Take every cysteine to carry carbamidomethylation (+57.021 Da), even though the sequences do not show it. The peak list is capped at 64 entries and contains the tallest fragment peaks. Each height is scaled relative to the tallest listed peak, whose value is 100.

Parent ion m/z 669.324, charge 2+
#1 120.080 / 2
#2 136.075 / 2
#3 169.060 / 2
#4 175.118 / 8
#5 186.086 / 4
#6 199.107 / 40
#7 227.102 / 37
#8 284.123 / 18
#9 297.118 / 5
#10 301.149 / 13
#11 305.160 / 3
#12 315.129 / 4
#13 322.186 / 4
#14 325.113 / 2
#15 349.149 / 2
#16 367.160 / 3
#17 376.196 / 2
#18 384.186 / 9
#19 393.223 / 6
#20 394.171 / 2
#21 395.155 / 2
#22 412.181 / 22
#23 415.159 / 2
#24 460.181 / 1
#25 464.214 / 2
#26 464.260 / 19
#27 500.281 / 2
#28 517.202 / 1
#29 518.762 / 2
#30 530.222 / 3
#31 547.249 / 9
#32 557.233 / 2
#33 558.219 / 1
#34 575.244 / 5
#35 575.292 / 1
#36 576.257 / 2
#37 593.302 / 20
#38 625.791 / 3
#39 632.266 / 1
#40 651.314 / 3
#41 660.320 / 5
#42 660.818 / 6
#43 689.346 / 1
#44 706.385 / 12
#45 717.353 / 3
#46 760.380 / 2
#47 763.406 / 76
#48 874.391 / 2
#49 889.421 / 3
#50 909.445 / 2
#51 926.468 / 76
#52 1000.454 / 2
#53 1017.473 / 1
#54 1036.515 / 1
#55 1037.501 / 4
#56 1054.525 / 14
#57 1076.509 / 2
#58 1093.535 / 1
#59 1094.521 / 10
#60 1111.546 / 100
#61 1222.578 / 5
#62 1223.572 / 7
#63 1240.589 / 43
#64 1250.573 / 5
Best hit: PEGQYGLEAAFR, probability 99%
Modifications: none
Intensity explained: 91%
Cleavage: one end was not made by the enzyme
Order taken from the database: none
Interpreted peaks: imm F 120.080, imm Y 136.075, y1 175.118, internal GQ 186.086, a2 199.107, b2 227.102, b3 284.123, internal EGQ-H2O 297.118, y2-NH3 305.160, internal EGQ 315.129, y2 322.186, internal GQY 349.149, y3-NH3 376.196, a4 384.186, y3 393.223, b4-H2O 394.171, b4-NH3 395.155, b4 412.181, y4 464.260, y9-H2O^2 518.762, a5 547.249, b5-H2O 557.233, b5-NH3 558.219, b5 575.244, y5-H2O 575.292, y5 593.302, b6 632.266, precursor-H2O^2 660.320, precursor-NH3^2 660.818, y6 706.385, y7 763.406, b8 874.391, y8-NH3 909.445, y8 926.468, y9-H2O 1036.515, y9-NH3 1037.501, y9 1054.525, y10-H2O 1093.535, y10-NH3 1094.521, y10 1111.546, y11-H2O 1222.578, y11-NH3 1223.572, y11 1240.589

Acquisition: The digestion used trypsin. Instrument and fragmentation method: Orbitrap Fusion Lumos, HCD.